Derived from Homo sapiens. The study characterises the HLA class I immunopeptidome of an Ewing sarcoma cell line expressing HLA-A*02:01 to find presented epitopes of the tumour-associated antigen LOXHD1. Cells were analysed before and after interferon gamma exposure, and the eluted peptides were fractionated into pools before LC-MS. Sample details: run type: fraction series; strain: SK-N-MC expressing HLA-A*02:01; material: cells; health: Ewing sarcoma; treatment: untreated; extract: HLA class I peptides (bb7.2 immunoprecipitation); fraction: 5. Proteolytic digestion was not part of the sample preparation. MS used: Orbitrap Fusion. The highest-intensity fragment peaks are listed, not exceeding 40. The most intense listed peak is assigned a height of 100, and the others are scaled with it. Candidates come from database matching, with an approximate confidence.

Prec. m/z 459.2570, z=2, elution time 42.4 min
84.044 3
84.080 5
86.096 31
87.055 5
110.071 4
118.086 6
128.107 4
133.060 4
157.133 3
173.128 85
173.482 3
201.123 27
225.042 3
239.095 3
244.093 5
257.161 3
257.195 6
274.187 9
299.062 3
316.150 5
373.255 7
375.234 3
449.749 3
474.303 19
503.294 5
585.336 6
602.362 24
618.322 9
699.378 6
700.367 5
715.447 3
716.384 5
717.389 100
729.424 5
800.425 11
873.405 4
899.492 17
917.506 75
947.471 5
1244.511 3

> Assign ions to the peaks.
{"118.086": "y1", "274.187": "y2", "373.255": "y3", "474.303": "y4", "602.362": "y5", "717.389": "y6", "201.123": "b2", "316.150": "b3", "800.425": "b7", "257.161": "y2-NH3", "585.336": "y5-NH3", "699.378": "y6-H2O", "700.367": "y6-NH3", "173.128": "a2", "917.506": "parent", "244.093": "internal-DQ", "84.044": "immonium Q-NH3", "86.096": "immonium L/I"}

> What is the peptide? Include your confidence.
1. SLDQTVRV 99%